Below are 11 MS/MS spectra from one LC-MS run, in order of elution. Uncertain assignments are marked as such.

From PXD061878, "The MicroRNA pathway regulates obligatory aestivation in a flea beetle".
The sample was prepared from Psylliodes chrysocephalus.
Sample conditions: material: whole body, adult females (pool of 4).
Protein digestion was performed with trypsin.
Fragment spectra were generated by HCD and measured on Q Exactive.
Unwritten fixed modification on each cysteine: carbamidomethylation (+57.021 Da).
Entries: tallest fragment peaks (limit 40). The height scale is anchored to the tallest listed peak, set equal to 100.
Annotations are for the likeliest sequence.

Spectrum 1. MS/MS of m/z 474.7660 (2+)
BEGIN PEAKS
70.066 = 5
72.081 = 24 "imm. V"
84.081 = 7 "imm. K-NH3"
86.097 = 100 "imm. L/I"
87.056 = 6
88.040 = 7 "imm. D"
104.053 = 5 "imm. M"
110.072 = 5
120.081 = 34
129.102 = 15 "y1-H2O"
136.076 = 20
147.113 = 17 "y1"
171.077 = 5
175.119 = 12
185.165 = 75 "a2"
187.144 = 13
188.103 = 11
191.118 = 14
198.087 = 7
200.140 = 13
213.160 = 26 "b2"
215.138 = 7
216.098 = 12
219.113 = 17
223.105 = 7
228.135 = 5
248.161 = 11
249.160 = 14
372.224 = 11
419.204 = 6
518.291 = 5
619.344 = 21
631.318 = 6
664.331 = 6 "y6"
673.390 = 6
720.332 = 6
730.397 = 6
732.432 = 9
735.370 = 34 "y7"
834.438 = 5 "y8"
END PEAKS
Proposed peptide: IVAAMDTVK isolated at M+1 - near certain, 98%
Monoisotopic mass: 946.5158 Da
Share of listed intensity explained: 52%
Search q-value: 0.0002
Source protein: Phosphoglycerate kinase (PSYICH_LOCUS6511, A0A9P0CTV7)
Position in protein: 39-47
Precursor neutral mass: 947.517 Da (M+1 peak)

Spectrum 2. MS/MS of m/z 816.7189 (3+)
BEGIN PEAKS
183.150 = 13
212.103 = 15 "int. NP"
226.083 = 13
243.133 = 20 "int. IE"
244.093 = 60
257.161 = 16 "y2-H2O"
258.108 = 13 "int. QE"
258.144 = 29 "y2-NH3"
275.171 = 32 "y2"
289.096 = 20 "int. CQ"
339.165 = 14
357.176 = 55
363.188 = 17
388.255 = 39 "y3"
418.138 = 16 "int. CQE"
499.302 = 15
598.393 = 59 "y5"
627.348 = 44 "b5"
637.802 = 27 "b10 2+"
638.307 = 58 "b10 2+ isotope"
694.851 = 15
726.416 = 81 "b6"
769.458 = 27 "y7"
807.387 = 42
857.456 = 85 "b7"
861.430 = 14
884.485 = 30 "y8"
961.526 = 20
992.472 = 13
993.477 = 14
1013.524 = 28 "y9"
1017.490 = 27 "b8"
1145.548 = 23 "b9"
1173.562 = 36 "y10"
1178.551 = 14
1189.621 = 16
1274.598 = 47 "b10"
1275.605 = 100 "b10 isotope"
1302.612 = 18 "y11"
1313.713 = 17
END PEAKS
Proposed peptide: LRDIEVMCQECEDGNPIIQK isolated at M+1 - near certain, 99%
Monoisotopic mass: 2446.1291 Da
Share of listed intensity explained: 72%
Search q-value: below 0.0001
Source protein: Microtubule-associated protein RP/EB family member 1 (PSYICH_LOCUS1335, A0A9P0CHY6)
Position in protein: 238-257
Precursor neutral mass: 2447.135 Da (M+1 peak)

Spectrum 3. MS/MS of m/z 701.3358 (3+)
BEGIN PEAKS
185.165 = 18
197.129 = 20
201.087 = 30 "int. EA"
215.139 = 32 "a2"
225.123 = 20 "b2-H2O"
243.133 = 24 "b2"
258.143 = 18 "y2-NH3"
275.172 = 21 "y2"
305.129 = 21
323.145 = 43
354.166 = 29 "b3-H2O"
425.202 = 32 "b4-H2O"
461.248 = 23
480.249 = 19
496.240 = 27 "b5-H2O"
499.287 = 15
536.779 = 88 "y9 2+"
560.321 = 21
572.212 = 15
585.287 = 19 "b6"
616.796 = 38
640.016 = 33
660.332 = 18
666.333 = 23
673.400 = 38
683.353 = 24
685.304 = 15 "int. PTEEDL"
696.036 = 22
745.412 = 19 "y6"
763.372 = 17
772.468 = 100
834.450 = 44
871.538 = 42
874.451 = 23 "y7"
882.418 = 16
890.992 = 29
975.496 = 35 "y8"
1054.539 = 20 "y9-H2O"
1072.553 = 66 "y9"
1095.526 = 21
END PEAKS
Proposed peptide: ELEAAAEEDAPTEEDLIQK isolated at M+1 - very likely, 90%
Monoisotopic mass: 2099.9746 Da
Share of listed intensity explained: 44%
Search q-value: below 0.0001
Source protein: Uncharacterized protein (PSYICH_LOCUS8518, A0A9P0GG61)
Position in protein: 732-750
Precursor neutral mass: 2100.986 Da (M+1 peak)

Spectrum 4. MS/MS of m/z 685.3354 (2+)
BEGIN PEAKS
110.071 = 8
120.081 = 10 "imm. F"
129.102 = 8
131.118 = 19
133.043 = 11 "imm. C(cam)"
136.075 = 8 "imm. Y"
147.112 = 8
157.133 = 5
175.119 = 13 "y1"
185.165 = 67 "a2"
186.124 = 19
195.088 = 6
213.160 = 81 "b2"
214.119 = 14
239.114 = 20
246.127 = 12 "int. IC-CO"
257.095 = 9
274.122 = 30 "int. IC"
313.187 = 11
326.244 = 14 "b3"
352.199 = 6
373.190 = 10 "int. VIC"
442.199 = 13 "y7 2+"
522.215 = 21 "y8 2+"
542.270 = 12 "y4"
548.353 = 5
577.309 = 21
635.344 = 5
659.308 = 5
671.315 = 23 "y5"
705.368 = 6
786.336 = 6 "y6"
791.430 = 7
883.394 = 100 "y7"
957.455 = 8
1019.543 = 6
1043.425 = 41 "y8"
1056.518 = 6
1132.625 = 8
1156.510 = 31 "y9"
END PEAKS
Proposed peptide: LVICPDEGFYR isolated at M+1 - near certain, 99%
Monoisotopic mass: 1367.6544 Da
Share of listed intensity explained: 71%
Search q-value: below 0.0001
Source protein: E2 NEDD8-conjugating enzyme (PSYICH_LOCUS580, A0A9P0G305)
Position in protein: 61-71
Precursor neutral mass: 1368.656 Da (M+1 peak)

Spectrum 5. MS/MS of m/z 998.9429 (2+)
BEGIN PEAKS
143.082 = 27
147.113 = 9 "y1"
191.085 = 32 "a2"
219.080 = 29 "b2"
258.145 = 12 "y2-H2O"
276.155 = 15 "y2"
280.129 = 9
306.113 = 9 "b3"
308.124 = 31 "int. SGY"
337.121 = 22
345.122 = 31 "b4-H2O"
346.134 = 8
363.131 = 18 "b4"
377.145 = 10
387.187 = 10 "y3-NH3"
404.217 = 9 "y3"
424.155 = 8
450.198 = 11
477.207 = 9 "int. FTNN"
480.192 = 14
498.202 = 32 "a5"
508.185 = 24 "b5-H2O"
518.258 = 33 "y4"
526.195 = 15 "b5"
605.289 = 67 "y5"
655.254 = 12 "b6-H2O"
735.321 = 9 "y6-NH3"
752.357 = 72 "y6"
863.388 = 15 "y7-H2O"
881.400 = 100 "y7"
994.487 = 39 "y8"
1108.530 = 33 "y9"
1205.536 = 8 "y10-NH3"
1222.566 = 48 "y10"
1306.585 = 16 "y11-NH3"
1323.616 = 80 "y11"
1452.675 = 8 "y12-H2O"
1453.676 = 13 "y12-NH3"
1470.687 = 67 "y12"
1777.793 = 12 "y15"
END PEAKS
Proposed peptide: SMSGYFTNNIEFSNQEK isolated at M+1 - near certain, 99%
Monoisotopic mass: 1994.8680 Da
Share of listed intensity explained: 89%
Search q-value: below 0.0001
Source protein: Uncharacterized protein (PSYICH_LOCUS14928, A0A9P0GMS7)
Position in protein: 1799-1815
Precursor neutral mass: 1995.871 Da (M+1 peak)

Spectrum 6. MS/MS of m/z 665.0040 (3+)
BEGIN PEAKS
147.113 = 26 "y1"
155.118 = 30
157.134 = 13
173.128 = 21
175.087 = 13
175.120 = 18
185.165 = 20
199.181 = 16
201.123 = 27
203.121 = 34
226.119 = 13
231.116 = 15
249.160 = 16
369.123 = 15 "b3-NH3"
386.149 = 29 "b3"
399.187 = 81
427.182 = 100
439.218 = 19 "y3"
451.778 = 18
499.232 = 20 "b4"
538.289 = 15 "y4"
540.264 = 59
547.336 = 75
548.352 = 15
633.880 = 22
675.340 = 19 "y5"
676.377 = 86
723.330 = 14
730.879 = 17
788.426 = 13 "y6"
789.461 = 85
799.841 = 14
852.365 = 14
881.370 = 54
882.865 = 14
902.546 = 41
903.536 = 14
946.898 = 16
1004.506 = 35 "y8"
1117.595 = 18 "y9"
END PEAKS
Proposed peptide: CPQIFTQLTDLHVYEK isolated at M+1 - near certain, 99%
Monoisotopic mass: 1990.9822 Da
Share of listed intensity explained: 18%
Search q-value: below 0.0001
Source protein: Inter-alpha-trypsin inhibitor heavy chain H4-like (PSYICH_LOCUS13142, A0A9P0D8H6)
Position in protein: 835-850
Precursor neutral mass: 1991.990 Da (M+1 peak)

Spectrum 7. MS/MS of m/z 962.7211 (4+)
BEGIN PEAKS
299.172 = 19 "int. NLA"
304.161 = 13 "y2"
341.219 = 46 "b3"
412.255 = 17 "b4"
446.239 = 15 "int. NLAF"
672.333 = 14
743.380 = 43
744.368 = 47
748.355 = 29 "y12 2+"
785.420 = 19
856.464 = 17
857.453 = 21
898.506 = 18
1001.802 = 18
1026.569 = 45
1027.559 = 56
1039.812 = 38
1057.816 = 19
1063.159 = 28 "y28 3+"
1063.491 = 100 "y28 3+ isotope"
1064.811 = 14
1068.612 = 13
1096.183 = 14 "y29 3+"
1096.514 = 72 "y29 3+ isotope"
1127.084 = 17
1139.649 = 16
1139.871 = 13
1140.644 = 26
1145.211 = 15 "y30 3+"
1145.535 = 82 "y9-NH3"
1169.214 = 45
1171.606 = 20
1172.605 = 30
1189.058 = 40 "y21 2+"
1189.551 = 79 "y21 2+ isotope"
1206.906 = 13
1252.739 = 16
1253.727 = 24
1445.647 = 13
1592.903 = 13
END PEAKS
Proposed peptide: LNLAFVANLFNNHPGLEQNGADGFETIEETREER isolated at M+3 - long shot, 25%; else LNLAFVANLFNNHPGLEQN[Deamidated]GADGFETIEETREER isolated at M+2 - long shot, 20%; else LNLAFVANLFN[Deamidated]NHPGLEQNGADGFETIEETREER isolated at M+2 - long shot, 5%
Precursor neutral mass: 3846.855 Da (M+3 peak)

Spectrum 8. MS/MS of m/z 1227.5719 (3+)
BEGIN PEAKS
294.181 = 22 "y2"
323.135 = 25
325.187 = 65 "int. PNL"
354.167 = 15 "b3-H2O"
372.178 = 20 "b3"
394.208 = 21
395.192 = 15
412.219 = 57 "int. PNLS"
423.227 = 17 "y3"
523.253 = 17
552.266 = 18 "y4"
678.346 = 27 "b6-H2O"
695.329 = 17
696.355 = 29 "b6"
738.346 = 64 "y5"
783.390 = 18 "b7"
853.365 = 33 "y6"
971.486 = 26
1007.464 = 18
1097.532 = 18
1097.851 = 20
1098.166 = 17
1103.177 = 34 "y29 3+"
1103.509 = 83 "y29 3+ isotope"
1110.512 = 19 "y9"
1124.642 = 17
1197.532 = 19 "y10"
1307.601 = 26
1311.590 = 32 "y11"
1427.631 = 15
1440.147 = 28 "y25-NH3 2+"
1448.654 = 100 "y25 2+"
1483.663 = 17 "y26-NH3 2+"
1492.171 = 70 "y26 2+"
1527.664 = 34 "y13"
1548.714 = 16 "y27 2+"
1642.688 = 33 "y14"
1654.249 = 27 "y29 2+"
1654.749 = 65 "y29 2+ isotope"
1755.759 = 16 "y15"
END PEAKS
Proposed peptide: ELEPNLSPADLNEMIKEIDTDNSGTVDWEEFK isolated at M+2 - very likely, 90%
Monoisotopic mass: 3677.6931 Da
Share of listed intensity explained: 79%
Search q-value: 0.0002
Source protein: EF-hand domain-containing protein (PSYICH_LOCUS10773, A0A9P0D503)
Position in protein: 131-162
Precursor neutral mass: 3679.694 Da (M+2 peak)

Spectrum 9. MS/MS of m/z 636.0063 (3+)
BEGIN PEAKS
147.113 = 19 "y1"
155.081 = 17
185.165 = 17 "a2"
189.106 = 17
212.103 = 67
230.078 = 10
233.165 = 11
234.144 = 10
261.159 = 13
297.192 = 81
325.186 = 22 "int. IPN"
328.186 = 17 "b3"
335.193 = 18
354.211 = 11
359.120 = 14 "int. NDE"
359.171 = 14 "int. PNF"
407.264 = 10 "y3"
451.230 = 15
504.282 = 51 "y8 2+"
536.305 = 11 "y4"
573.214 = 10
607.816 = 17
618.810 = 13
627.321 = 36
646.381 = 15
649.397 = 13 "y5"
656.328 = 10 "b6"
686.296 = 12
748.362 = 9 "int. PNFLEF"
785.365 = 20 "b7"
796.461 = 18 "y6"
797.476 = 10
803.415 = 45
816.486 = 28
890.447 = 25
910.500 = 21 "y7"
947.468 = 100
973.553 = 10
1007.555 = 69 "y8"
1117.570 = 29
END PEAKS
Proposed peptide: VLDVNDEIPNFLEFLK isolated at M+1 - near certain, 99%
Monoisotopic mass: 1903.9931 Da
Share of listed intensity explained: 35%
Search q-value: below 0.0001
Source protein: DE-cadherin (PSYICH_LOCUS4514, A0A9P0GA18)
Position in protein: 377-392
Precursor neutral mass: 1904.997 Da (M+1 peak)

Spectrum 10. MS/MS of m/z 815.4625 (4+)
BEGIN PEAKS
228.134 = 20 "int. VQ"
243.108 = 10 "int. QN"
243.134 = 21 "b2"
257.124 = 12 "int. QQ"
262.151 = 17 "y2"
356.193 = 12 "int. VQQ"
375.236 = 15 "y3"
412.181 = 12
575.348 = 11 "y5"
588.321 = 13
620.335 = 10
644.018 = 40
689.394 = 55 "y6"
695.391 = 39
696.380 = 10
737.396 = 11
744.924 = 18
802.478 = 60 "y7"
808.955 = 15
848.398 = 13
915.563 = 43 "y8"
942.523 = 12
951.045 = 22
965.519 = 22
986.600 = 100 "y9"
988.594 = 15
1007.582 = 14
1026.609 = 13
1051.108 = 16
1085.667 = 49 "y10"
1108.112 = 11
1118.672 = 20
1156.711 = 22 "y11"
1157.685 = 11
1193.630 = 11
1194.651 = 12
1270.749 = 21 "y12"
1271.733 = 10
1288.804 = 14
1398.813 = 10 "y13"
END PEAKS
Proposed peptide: EIPIGSLVTHLSSTPVVQQNAVALINSLLSR isolated at M+2 - very likely, 85%
Monoisotopic mass: 3255.8191 Da
Share of listed intensity explained: 55%
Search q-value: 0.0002
Source protein: ELMO domain-containing protein (PSYICH_LOCUS7800, A0A9P0GCA8)
Position in protein: 212-242
Precursor neutral mass: 3257.821 Da (M+2 peak)

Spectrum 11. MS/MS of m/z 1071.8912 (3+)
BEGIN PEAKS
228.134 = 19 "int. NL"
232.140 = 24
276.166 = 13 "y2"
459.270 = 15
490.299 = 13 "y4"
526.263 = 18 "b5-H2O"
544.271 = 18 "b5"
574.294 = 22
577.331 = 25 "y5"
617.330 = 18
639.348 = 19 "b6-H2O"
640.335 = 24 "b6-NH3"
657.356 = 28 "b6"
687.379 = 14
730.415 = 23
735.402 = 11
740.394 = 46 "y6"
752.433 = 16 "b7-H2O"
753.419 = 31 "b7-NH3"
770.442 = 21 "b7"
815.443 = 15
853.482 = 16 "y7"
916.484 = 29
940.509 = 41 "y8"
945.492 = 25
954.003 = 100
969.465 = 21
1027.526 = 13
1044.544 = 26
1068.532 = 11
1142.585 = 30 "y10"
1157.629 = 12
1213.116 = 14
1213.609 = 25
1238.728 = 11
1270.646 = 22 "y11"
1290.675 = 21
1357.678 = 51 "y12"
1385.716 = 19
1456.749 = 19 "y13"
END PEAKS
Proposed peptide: TNNTLILP[Oxidation]ANTGDVSNLVSQAMSIYSTITR isolated at M+3 - very likely, 90%
Monoisotopic mass: 3209.6238 Da
Share of listed intensity explained: 50%
Source protein: Band 7 domain-containing protein (PSYICH_LOCUS11807, A0A9P0D6X3)
Position in protein: 293-322
Precursor neutral mass: 3212.652 Da (M+3 peak)